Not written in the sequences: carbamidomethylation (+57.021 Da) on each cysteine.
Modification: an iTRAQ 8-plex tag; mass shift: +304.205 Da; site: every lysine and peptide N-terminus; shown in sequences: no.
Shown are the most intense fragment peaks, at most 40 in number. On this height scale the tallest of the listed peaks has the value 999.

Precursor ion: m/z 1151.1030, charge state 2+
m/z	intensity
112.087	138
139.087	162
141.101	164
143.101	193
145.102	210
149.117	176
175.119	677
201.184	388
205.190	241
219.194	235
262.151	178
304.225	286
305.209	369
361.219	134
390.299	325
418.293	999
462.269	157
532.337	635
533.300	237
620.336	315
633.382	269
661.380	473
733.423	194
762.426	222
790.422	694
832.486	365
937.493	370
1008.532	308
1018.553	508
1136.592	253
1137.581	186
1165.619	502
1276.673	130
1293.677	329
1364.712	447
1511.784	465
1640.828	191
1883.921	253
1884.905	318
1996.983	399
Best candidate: LNQ(deam)EFAQFGEVLSATVSR (99%)
Monoisotopic mass: 2300.1955 Da
Mass error: -1.8 ppm
Share of listed intensity explained: 74%
Bonds covered: 16 of 17
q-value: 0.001
From protein: RRM domain-containing protein (PTTT1_LOCUS36835, A0A8J9T1G1)
Protein positions: 232-249
Labelled peaks: 418.293 [b1]; 790.422 [b4]; 175.119 [y1]; 532.337 [b2]; 1018.553 [y10]; 1165.619 [y11]; 661.380 [b3]; 1511.784 [y14]; 1364.712 [y13]; 937.493 [b5]; 832.486 [y8]; 1293.677 [y12]; 390.299 [a1]; 620.336 [y6]; 1008.532 [b6]; 633.382 [a3]; 1883.921 [y17]; 1136.592 [b7]; 533.300 [y5]; 762.426 [a4]; 733.423 [y7]; 1640.828 [y15]; 262.151 [y2]; 462.269 [y4]; 112.087 [imm R-NH3]; 361.219 [y3]

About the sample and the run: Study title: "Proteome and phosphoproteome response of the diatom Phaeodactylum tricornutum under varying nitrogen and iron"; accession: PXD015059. organism=Phaeodactylum tricornutum. Experimental condition: material: cells. The proteins had been digested by trypsin. Acquisition was done on LTQ Orbitrap Velos.